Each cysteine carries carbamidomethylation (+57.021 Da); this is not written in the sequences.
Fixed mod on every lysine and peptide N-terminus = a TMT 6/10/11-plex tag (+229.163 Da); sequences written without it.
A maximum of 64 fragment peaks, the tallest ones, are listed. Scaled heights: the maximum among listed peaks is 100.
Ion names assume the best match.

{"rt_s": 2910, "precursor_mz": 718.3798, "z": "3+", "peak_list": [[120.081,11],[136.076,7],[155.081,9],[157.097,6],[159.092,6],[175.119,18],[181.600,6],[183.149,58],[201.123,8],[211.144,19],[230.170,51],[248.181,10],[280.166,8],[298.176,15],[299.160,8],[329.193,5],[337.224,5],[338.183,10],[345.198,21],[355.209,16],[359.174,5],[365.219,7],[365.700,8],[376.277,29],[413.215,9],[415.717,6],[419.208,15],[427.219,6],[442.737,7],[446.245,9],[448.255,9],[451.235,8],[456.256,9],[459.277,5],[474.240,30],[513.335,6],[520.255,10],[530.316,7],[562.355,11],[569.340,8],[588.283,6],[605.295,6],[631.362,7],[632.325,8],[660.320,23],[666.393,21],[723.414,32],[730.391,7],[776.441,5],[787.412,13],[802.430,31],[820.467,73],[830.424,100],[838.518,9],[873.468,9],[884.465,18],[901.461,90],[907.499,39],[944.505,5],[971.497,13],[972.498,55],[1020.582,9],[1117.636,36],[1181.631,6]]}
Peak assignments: int(PG) 155.081, immonium W 159.092, y1 175.119, int(PI-CO) 183.149, int(IS) 201.123, int(PI) 211.144, intact tag 230.170, int(PIS-H2O) 280.166, int(PIS) 298.176, b1 345.198, y3-CH4SO 355.209, int(PGPL) 365.219, y6++ 365.700, y3 419.208, y8++ 442.737, a2 446.245, y4-CH4SO 456.256, b2 474.240, y4 520.255, y5-CH4SO 569.340, a3 632.325, b3 660.320, y6-CH4SO 666.393, y7-CH4SO 723.414, y6 730.391, y7 787.412, a5 802.430, y8-CH4SO 820.467, b5 830.424, a6 873.468, y8 884.465, b6 901.461, y9-CH4SO 907.499, a7 944.505, y9 971.497, b7 972.498, y10-CH4SO 1020.582, y11-CH4SO 1117.636, y11 1181.631
First choice: DEWGLAAPISPGPLTPM[+15.9949]R - 99%
PTMs: oxidation on M17; Formula: C94[13C]4H154N23[15N]O28S; Precursor error: -0.6 ppm; Share of listed intensity explained: 82%; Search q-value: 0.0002; Species: Rattus norvegicus

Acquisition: Sample organism: Rattus norvegicus. Experimental condition: material: whole brain. Digestion protease: trypsin. Instrument: Orbitrap Fusion (fragmentation by HCD).